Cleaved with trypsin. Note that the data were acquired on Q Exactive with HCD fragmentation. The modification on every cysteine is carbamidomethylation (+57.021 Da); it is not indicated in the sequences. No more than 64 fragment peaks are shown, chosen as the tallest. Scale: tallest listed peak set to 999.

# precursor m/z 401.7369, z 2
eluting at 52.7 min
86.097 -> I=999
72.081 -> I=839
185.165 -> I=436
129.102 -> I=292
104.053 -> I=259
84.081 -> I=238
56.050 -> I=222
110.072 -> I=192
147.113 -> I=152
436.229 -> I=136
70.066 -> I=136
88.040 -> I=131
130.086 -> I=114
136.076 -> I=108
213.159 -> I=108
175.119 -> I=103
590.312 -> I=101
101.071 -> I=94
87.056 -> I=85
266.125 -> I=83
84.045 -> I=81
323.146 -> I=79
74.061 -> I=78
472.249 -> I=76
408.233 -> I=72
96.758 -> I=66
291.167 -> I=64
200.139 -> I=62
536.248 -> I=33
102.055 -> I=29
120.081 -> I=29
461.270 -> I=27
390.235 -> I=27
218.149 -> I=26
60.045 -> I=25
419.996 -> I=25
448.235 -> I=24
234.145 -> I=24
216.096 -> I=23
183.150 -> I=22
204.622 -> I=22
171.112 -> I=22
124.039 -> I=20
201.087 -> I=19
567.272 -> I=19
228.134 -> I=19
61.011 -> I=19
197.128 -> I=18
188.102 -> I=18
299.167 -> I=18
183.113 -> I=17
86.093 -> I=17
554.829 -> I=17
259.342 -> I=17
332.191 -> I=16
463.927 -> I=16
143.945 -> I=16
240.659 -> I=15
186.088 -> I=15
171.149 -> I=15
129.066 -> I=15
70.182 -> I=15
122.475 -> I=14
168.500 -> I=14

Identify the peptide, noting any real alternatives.
- LVEAVGSK, good, 90%
- IVENLSK, speculative, 5%

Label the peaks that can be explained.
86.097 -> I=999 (imm. L/I)
72.081 -> I=839 (imm. V)
185.165 -> I=436 (a2)
129.102 -> I=292 (y1-H2O)
104.053 -> I=259 (none)
84.081 -> I=238 (imm. K-NH3)
56.050 -> I=222 (none)
110.072 -> I=192 (none)
147.113 -> I=152 (y1)
436.229 -> I=136 (none)
70.066 -> I=136 (none)
88.040 -> I=131 (none)
130.086 -> I=114 (y1-NH3)
136.076 -> I=108 (none)
213.159 -> I=108 (b2)
175.119 -> I=103 (none)
590.312 -> I=101 (y6)
101.071 -> I=94 (none)
87.056 -> I=85 (none)
266.125 -> I=83 (none)
84.045 -> I=81 (imm. E-H2O)
323.146 -> I=79 (none)
74.061 -> I=78 (none)
472.249 -> I=76 (none)
408.233 -> I=72 (none)
96.758 -> I=66 (none)
291.167 -> I=64 (y3)
200.139 -> I=62 (none)
536.248 -> I=33 (none)
102.055 -> I=29 (imm. E)
120.081 -> I=29 (none)
461.270 -> I=27 (y5)
390.235 -> I=27 (y4)
218.149 -> I=26 (none)
60.045 -> I=25 (imm. S)
419.996 -> I=25 (none)
448.235 -> I=24 (none)
234.145 -> I=24 (y2)
216.096 -> I=23 (none)
183.150 -> I=22 (none)
204.622 -> I=22 (none)
171.112 -> I=22 (internal AV)
124.039 -> I=20 (none)
201.087 -> I=19 (internal EA)
567.272 -> I=19 (none)
228.134 -> I=19 (internal AVG)
61.011 -> I=19 (none)
197.128 -> I=18 (none)
188.102 -> I=18 (none)
299.167 -> I=18 (none)
183.113 -> I=17 (none)
86.093 -> I=17 (none)
554.829 -> I=17 (none)
259.342 -> I=17 (none)
332.191 -> I=16 (none)
463.927 -> I=16 (none)
143.945 -> I=16 (none)
240.659 -> I=15 (none)
186.088 -> I=15 (none)
171.149 -> I=15 (none)
129.066 -> I=15 (none)
70.182 -> I=15 (none)
122.475 -> I=14 (none)
168.500 -> I=14 (none)

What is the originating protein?
CRAL-TRIO domain-containing protein (TRIADDRAFT_60313, B3S7V9, Trichoplax adhaerens), residues 229 to 236.

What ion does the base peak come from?
The signal at m/z 86.097 is annotated imm. L/I: the immonium ion of leucine or isoleucine.

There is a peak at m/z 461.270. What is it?
At m/z 461.270 the ion is y5, which denotes the last 5 residues (AVGSK), charge 1+.

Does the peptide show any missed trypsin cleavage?
No, none.